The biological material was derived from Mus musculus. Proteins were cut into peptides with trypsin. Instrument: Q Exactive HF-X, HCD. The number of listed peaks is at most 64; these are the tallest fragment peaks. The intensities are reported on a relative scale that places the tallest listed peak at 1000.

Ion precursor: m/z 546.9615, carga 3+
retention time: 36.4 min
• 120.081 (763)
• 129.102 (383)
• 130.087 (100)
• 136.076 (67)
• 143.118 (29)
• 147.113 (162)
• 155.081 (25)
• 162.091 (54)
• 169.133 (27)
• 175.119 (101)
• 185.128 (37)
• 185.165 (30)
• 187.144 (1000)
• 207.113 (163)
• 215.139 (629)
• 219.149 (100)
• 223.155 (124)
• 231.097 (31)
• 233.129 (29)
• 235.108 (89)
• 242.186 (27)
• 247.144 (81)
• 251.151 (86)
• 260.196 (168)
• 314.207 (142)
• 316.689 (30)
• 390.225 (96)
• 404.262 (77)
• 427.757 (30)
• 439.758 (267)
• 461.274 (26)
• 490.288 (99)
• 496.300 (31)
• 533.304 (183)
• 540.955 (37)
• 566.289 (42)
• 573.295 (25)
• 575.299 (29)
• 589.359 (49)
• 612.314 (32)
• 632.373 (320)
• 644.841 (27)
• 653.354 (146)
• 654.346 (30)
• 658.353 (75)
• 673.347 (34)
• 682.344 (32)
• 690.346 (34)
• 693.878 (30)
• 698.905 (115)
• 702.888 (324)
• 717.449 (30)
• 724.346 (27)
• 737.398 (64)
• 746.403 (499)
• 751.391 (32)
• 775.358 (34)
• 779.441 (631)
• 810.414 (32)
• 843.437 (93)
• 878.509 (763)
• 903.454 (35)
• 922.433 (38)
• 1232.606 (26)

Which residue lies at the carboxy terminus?
K = lysine.

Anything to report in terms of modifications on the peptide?
Negative.

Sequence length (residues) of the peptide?
14 residues in total.

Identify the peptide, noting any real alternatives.
FSVSRTEDKVTELK
Confidence: very strong, 99%

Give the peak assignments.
{"147.113": "y1", "260.196": "y2", "490.288": "y4", "589.359": "y5", "717.449": "y6", "653.354": "y11^2+", "702.888": "y12^2+", "746.403": "y13^2+", "235.108": "b2", "922.433": "b8", "575.299": "b10^2+", "690.346": "b12^2+", "129.102": "y1-H2O", "130.087": "y1-NH3", "242.186": "y2-H2O", "644.841": "y11-NH3^2+", "693.878": "y12-H2O^2+", "737.398": "y13-H2O^2+", "566.289": "b10-H2O^2+", "207.113": "a2", "540.955": "prec-H2O^3+", "120.081": "immonium F"}
Probable co-eluting peptide: TIVFVETKR, charge 2, m/z 546.82; its peaks: y1 175.119, b2 215.139, b3 314.207, y3 404.262, b4 461.274, y4 533.304, y5 632.373, y6 779.441, y7 878.509